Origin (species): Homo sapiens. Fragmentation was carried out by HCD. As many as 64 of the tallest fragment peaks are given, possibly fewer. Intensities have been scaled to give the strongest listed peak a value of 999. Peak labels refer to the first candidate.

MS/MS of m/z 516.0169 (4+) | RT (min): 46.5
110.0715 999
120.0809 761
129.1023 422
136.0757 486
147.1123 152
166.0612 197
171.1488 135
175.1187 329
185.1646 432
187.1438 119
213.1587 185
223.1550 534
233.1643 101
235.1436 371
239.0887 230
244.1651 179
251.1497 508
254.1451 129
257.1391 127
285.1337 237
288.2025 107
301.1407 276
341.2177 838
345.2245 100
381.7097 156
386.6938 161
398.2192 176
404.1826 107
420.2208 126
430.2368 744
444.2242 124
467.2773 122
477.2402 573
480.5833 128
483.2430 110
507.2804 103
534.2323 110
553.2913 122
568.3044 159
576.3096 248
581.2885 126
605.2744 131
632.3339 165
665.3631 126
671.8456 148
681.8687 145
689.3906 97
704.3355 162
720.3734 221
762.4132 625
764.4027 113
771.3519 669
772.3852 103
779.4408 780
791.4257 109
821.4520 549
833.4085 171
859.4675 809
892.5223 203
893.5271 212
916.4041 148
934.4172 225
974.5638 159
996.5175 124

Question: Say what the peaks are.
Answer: 175.12 is y1, 288.20 is y2, 665.36 is y5, 762.41 is y6, 381.71 is y6^2, 859.47 is y7, 430.24 is y7^2, 996.52 is y8, 671.85 is y11^2, 720.37 is y12^2, 480.58 is y12^3, 251.15 is b2, 398.22 is b3, 772.39 is b7-H2O, 386.69 is b7-H2O^2, 223.16 is a2, 444.22 is PAFQ internal, 110.07 is immonium H, 120.08 is immonium F

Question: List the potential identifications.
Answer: IHFHSPAFQHPPTEFIR
Probability correct: 99%
Runners-up: none found

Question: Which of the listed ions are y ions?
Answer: y1, y2, y5, y6, y7, y8, y11 and y12.